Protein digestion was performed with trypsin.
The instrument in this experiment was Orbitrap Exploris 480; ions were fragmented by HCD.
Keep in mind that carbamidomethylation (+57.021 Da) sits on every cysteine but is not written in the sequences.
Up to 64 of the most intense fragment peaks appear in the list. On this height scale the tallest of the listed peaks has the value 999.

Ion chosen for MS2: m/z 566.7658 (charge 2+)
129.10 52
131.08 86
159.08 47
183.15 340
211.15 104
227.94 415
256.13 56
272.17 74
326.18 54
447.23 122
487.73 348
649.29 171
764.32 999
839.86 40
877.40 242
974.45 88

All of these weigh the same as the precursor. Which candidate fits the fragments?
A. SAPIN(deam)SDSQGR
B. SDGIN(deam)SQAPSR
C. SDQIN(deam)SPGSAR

Option A: SAPIN(deam)SDSQGR.

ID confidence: secure
Explained peaks:
131.08,a2
159.08,b2
183.15,int. PI-CO
211.15,int. PI
256.13,b3
447.23,y4
487.73,y9 2+
649.29,y6
764.32,y7
877.40,y8
974.45,y9